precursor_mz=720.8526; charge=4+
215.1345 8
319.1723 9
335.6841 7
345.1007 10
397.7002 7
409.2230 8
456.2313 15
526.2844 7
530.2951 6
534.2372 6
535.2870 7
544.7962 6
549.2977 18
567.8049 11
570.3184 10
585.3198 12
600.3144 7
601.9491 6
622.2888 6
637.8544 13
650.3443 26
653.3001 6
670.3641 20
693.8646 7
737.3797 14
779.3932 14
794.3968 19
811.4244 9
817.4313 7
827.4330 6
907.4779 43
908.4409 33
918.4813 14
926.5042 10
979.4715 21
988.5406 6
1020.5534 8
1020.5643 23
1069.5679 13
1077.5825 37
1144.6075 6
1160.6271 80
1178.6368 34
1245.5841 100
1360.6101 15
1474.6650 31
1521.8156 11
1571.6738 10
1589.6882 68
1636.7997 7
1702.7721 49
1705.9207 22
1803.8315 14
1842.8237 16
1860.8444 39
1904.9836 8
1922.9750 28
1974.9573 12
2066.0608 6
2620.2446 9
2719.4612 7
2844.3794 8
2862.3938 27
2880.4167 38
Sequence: FLTHTHGLLGTLN[+0.9840]NDPTDDFTLHSGR [0.65]; FLTHTHGLLGTLNN[+0.9840]DPTDDFTLHSGR [0.30]
The peaks do not settle the modification site.
Organism: Homo sapiens; Observed mass: 2879.381 Da
Fragment assignments (top candidate):
215.1345 8 unknown
319.1723 9 y3
335.6841 7 y6²⁺
345.1007 10 unknown
397.7002 7 b7²⁺
409.2230 8 y7²⁺
456.2313 15 y4
526.2844 7 unknown
530.2951 6 b10-H2O²⁺
534.2372 6 unknown
535.2870 7 unknown
544.7962 6 unknown
549.2977 18 unknown
567.8049 11 unknown
570.3184 10 unknown
585.3198 12 unknown
600.3144 7 b5
601.9491 6 y16³⁺
622.2888 6 unknown
637.8544 13 unknown
650.3443 26 unknown
653.3001 6 unknown
670.3641 20 y6
693.8646 7 unknown
737.3797 14 b6
779.3932 14 unknown
794.3968 19 b7
811.4244 9 unknown
817.4313 7 y7
827.4330 6 unknown
907.4779 43 b8
908.4409 33 b17-H2O²⁺
918.4813 14 unknown
926.5042 10 unknown
979.4715 21 unknown
988.5406 6 unknown
1020.5534 8 unknown
1020.5643 23 b9
1069.5679 13 unknown
1077.5825 37 b10
1144.6075 6 unknown
1160.6271 80 b11-H2O
1178.6368 34 b11
1245.5841 100 y11
1360.6101 15 y12
1474.6650 31 y13
1521.8156 11 unknown
1571.6738 10 y14-H2O
1589.6882 68 y14
1636.7997 7 unknown
1702.7721 49 y15
1705.9207 22 unknown
1803.8315 14 y16
1842.8237 16 y17-H2O
1860.8444 39 y17
1904.9836 8 unknown
1922.9750 28 unknown
1974.9573 12 unknown
2066.0608 6 unknown
2620.2446 9 y24
2719.4612 7 unknown
2844.3794 8 unknown
2862.3938 27 unknown
2880.4167 38 unknown

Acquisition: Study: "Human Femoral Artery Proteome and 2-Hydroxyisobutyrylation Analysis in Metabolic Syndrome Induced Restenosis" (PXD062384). The specimen is from Homo sapiens. Protease used: trypsin. The experiment used timsTOF Pro as its mass spectrometer. Where isotope peaks gave a fragment's charge, it was converted to its singly charged m/z.